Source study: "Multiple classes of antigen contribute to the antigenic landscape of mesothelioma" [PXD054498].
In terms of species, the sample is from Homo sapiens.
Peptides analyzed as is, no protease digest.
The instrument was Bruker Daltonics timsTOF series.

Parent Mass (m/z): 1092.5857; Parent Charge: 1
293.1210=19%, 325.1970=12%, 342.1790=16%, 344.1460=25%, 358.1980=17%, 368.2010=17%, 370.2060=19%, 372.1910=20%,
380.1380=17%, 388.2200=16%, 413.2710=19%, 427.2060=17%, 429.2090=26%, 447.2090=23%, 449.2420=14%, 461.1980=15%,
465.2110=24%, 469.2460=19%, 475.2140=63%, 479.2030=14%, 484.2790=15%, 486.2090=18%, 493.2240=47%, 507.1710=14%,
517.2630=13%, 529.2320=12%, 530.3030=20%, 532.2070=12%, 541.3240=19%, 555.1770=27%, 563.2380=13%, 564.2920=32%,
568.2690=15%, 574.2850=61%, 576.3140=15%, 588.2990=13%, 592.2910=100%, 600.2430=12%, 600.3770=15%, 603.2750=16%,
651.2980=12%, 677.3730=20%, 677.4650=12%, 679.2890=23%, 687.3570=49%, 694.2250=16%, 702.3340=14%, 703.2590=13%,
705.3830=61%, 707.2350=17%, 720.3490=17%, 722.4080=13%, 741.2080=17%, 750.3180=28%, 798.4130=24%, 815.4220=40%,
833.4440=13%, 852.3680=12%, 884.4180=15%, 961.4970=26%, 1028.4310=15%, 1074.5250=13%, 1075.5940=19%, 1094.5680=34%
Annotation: 388.2200: y3; 600.3770: y5; 293.1210: b2; 380.1380: b3; 493.2240: b4; 592.2910: b5; 705.3830: b6; 833.4440: b7; 961.4970: b8; 370.2060: y3-18; 484.2790: y4-17; 475.2140: b4-18; 574.2850: b5-18; 687.3570: b6-18; 815.4220: b7-18; 1075.5940: p-17; 413.2710: int(SIVI)
Leading candidate: EYSIVIQQL
Confidence in the match: 0.99
PTMs: none
Elemental formula: C50H81N11O16
Theoretical neutral mass: 1091.5863 Da
Bonds covered: 7 of 8
Species: Homo sapiens